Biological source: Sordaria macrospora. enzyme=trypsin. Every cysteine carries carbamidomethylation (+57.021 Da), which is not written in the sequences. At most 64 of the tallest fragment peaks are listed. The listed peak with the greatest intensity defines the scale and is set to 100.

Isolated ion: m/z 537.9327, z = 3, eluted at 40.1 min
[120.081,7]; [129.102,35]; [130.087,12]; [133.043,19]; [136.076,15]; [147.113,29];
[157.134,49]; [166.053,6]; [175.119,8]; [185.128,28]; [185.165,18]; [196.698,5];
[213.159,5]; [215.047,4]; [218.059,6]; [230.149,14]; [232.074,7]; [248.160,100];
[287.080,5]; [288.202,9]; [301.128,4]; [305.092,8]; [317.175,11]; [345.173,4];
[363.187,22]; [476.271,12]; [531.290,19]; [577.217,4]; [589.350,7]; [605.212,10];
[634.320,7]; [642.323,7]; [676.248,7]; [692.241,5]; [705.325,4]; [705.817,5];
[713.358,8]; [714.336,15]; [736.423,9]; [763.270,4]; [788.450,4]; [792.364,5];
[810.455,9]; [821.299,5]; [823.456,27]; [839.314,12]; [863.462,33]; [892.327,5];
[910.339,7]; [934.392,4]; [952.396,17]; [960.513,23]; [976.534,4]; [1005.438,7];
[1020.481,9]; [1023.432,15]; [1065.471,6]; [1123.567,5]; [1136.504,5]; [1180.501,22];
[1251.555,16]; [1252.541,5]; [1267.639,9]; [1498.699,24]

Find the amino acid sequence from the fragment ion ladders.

Precursor: m/z 537.9327; charge: 3+; neutral mass: 1610.776 Da.

y series from the C-terminal end, starting value H2O + H+ (19.018):
y1 147.113: +128.095 = K
y2 248.160: +101.047 = T
y3 363.187: +115.027 = D
y4 476.271: +113.084 = L/I
y5 589.350: +113.079 = L/I
y6 736.423: +147.073 = F
y7 823.456: +87.033 = S
y8 960.513: +137.057 = H
y9 1123.567: +163.054 = Y
y11 1267.639: +144.072 = a gap that may be G + S (this step gives no order)
y13 1498.699: +231.060 = a gap that may be A + C(+57.02) (this step gives no order)
Interval from the last y ion to the full peptide (MH+): 113.08 = L/I

Reading the b ions from the N-terminus, with a proton (1.007) as the start:
b2 185.128: +184.121 = a gap that may be A + L/I (this step gives no order)
b? 1023.432: +838.304 = unidentified residues

Joining the ladders at b 185.128 and y 1498.699: 71.04 = A
Joining the ladders at b 185.128 and y 1267.639: 160.02 = C(+57.02)

From these steps alone: LAC<gap 144.072>YHSFLLDTK. L = Leu or Ile.

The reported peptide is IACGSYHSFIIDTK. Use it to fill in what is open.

144.072 = GS (calculated 144.053)
Whole peptide: calculated 1610.776 Da, measured 1610.776.

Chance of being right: 99%
Assigned peaks: y2 248.160, a2 157.134, y1-H2O 129.102, y1 147.113, b2 185.128, y7 823.456, y13 1498.699, y8 960.513, y3 363.187, imm(C(cam)) 133.043, y12++ 714.336, b9 1023.432, imm(Y) 136.076, y2-H2O 230.149, y1-NH3 130.087, y4 476.271, y11 1267.639, y6 736.423, CGS internal 305.092, y11++ 634.320, imm(F) 120.081, y5 589.350, AC internal 232.074, CG internal 218.059, CGS-H2O internal 287.080, y9 1123.567, y12-NH3++ 705.817, y12-H2O++ 705.325, YH internal 301.128, y3-H2O 345.173